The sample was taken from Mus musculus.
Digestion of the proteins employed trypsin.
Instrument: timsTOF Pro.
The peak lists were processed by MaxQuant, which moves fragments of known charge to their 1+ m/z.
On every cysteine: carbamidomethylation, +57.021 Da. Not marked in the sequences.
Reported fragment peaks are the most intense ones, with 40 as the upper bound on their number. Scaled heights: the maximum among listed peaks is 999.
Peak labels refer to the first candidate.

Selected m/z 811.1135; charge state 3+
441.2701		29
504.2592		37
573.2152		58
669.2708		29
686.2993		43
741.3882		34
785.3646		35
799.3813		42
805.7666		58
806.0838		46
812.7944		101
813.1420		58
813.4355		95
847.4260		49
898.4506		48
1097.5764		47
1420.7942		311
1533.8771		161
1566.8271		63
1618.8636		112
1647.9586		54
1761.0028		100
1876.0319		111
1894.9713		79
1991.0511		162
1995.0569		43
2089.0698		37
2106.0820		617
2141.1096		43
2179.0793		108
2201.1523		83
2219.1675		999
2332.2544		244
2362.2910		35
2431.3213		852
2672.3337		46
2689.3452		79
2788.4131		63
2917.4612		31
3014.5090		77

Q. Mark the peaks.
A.
m/z 504.2592: y4+
m/z 847.4260: y7+
m/z 1097.5764: y9+
m/z 1420.7942: y12+
m/z 1533.8771: y13+
m/z 1761.0028: y15+
m/z 1876.0319: y16+
m/z 1991.0511: y17+
m/z 2106.0820: y18+
m/z 2219.1675: y19+
m/z 2332.2544: y20+
m/z 441.2701: b4+
m/z 785.3646: b7+
m/z 898.4506: b8+
m/z 2089.0698: y18-NH3+
m/z 2201.1523: y19-H2O+
m/z 2431.3213: parent+

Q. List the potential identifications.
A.
  VLLDDDNLLPLLHLTIEYHGK, probability 99%